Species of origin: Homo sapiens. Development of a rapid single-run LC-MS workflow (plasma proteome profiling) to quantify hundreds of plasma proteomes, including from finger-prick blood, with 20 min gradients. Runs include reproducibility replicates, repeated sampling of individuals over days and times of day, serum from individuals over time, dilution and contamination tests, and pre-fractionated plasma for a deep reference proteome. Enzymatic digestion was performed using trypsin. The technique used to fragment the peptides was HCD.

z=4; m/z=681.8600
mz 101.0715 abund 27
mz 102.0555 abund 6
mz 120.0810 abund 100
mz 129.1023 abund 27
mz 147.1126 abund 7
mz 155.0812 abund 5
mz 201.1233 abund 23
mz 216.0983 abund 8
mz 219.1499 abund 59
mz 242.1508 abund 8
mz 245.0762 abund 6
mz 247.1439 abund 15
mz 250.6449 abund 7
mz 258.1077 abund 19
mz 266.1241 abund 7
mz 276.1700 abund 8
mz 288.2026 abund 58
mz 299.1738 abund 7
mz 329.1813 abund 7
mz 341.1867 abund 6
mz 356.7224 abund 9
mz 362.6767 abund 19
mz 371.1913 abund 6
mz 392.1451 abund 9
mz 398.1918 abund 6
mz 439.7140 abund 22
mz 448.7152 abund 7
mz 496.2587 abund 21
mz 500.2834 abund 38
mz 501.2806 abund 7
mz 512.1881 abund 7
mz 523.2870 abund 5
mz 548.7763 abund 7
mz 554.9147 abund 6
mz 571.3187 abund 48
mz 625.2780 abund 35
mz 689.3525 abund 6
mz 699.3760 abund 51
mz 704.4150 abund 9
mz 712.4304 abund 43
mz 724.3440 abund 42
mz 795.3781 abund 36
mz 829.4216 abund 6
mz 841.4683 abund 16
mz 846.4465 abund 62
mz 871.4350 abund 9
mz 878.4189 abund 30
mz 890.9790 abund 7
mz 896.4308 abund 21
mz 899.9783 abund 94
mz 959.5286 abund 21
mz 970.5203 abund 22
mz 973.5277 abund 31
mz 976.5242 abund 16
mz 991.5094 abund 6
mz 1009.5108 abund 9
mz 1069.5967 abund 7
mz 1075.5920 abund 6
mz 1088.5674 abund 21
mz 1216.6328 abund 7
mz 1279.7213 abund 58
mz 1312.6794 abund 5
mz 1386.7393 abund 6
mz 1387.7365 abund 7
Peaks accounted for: immonium Q at 101.0715; immonium E at 102.0555; immonium F at 120.0810; int. LS at 201.1233; int. SQ at 216.0983; int. QL at 242.1508; y4^2+ at 250.6449; int. QE at 258.1077; b2 at 266.1241; y2 at 288.2026; int. QLG at 299.1738; int. LSQ at 329.1813; y6-H2O^2+ at 341.1867; b6^2+ at 362.6767; int. LQE at 371.1913; b7^2+ at 398.1918; b8-H2O^2+ at 439.7140; b8^2+ at 448.7152; b9-H2O^2+ at 496.2587; y4 at 500.2834; b4 at 512.1881; b10^2+ at 548.7763; y5 at 571.3187; b5 at 625.2780; b13-NH3^2+ at 689.3525; y6 at 699.3760; b6 at 724.3440; b7 at 795.3781; y7-NH3 at 829.4216; y7 at 846.4465; b8-H2O at 878.4189; b8 at 896.4308; y8 at 959.5286; b9-H2O at 991.5094; b9 at 1009.5108; y9 at 1088.5674; y10 at 1216.6328; y11-NH3 at 1312.6794; y12 at 1386.7393; y12 isotope at 1387.7365
Potential peptides:
#1 HQMDLVATLSQLGLQELFQAPDLR at M+1 (90%)
PTMs: none
Calculated monoisotopic mass: 2722.4112 Da
Protein: Alpha-2-antiplasmin (SERPINF2, P08697)
Residues: 343-366